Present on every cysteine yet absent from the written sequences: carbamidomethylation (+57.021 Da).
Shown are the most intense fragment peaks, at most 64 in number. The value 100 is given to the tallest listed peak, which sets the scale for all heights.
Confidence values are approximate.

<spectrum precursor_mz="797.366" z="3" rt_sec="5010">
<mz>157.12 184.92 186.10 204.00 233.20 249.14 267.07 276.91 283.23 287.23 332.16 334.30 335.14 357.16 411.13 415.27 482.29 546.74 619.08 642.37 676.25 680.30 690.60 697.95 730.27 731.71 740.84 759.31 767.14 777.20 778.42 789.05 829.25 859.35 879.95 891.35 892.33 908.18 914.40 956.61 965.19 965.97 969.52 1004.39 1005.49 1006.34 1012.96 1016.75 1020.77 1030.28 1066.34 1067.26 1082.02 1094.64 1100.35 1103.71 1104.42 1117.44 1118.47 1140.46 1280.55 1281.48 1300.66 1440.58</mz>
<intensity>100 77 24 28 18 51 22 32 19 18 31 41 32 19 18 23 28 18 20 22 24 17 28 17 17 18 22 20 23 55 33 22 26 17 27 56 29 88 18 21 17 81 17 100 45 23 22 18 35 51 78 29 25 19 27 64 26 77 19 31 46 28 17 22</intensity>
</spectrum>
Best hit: ALFEDGTTDCYILNTGHFMGK
How sure: 0.99
Elemental formula: C105H156N26O34S2
Theoretical neutral mass: 2389.0719 Da
Explained intensity: 50%
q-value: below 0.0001
Protein match: phosphoenolpyruvate carboxykinase (ATP) (HMPREF0389_01410, D6GTH2)
Protein positions: 438-458
Measured neutral mass: 2389.076 Da
Peak identities: 157.12 a2+, 184.92 b2+, 204.00 y2+, 332.16 b3+, 482.29 y4+, 546.74 b10-H2O++, 619.08 y5+, 676.25 y6+, 759.31 y7-H2O+, 777.20 y7+, 829.25 y14++, 891.35 y8+, 892.33 y8+ isotope, 908.18 y16++, 965.19 y17++, 1004.39 y9+, 1005.49 y9+ isotope, 1030.28 y18++, 1103.71 y19++, 1117.44 y10+, 1118.47 y10+ isotope, 1280.55 y11+, 1281.48 y11+ isotope, 1440.58 y12+

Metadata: The biological material was derived from Filifactor alocis. Conditions of this sample: material: cells; medium: fastidious anaerobe agar; time: 3 days; extract: tryptic digest (PreOmics iST). Digestion was done with trypsin. These are HCD spectra acquired on Orbitrap Fusion. Fragment m/z values are accurate only to about 0.5.